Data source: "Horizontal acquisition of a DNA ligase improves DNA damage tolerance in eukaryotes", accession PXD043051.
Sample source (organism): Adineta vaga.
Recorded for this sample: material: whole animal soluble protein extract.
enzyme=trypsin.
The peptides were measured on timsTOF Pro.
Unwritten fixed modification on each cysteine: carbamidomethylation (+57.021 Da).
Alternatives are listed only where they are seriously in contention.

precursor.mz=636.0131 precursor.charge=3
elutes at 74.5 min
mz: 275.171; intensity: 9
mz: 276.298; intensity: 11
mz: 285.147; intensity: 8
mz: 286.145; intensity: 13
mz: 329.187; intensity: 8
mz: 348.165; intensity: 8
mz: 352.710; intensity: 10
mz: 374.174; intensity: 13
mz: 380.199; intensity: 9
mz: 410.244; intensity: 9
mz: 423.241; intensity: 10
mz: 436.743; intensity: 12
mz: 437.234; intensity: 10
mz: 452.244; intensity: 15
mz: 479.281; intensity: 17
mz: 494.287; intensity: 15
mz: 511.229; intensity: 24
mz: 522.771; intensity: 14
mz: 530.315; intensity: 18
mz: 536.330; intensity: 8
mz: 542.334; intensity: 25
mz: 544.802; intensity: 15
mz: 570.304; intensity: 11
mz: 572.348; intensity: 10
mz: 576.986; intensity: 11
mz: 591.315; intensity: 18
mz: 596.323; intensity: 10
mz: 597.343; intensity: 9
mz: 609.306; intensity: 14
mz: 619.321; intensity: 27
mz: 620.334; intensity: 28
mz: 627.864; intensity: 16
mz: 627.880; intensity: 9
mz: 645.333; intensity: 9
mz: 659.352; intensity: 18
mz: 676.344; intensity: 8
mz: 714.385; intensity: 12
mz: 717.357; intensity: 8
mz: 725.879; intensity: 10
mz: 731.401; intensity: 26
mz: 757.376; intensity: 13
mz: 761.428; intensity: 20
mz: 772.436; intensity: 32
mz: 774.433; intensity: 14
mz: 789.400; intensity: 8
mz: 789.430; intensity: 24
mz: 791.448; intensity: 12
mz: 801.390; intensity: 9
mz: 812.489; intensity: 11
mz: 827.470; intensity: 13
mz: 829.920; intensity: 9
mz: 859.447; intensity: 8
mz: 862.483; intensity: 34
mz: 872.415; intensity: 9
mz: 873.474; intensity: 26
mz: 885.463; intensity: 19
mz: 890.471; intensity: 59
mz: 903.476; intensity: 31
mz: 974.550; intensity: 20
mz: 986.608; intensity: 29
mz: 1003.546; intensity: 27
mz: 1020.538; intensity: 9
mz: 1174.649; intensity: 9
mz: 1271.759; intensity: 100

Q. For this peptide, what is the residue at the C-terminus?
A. Lysine, i.e. K.

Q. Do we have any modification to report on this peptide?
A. No, none to report.

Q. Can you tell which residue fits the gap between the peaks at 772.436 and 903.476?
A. The residue matching the gap of 131.040 is methionine (M), residue mass 131.040.

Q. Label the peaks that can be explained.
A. 530.315 [y4], 659.352 [y5 +E], 772.436 [y6 +L], 903.476 [y7 +M], 452.244 [y7 2+], 1174.649 [y10 +GTL], 619.321 [b5], 789.430 [b7 +LG], 890.471 [b8 +T], 1003.546 [b9 +L], 885.463 [y7-H2O], 714.385 [b6-H2O], 436.743 [b8-H2O 2+], 437.234 [b8-NH3 2+], 761.428 [a7], 862.483 [a8], 374.174 [internal-MLE]

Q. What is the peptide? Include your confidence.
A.
1. YRELGLGTLMLEHVFK	confident

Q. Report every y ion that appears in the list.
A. y4, y5, y6, y7 and y10.

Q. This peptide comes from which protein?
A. N-terminal methionine N(alpha)-acetyltransferase NatE (EDS130_LOCUS14638, A0A814E1E9, Adineta ricciae), residues 108 to 123 (other genes whose proteins hold it: 4).